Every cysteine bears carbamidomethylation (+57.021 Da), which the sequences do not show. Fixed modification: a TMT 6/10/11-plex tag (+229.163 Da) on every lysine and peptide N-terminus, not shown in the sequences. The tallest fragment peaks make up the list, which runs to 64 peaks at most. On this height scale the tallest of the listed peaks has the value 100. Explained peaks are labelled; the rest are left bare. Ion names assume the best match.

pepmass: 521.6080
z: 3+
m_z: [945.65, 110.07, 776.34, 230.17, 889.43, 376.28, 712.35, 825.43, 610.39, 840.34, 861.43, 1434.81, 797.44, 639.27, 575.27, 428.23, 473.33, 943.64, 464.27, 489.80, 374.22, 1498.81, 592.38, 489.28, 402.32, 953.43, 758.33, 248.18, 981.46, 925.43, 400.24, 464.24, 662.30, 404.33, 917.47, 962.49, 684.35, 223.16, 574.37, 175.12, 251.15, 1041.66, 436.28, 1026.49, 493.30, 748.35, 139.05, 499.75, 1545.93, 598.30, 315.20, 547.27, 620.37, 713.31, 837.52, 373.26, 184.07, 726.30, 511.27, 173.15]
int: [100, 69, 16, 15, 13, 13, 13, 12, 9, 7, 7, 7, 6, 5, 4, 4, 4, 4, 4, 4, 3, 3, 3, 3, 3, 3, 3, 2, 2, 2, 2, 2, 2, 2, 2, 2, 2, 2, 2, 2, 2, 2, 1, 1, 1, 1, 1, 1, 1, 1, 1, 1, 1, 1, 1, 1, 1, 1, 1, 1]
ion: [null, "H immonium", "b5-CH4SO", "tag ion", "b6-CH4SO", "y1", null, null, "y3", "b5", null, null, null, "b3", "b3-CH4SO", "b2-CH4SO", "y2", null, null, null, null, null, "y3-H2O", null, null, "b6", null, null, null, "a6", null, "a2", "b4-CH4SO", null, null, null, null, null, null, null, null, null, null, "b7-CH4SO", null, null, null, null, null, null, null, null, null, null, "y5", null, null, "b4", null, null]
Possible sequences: {"M(ox)DM(ox)SNLHPK": "99%"}
Mods: oxidation on M1 and oxidation on M3; Elemental formula: C60[13C]8H113N15[15N]2O20S2; Calculated monoisotopic mass: 1561.7998 Da; Mass error: +1.5 ppm; Explained intensity: 45%; Neutral mass: 1561.802 Da; Residues the ladder does not order: M1-M3

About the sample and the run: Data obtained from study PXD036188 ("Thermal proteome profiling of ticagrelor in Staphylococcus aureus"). Origin (species): Staphylococcus aureus. Sample details: tmt mix: ticagrelor doses and temperatures (2D thermal proteome profiling). The proteins had been digested by trypsin. MS used: Q Exactive.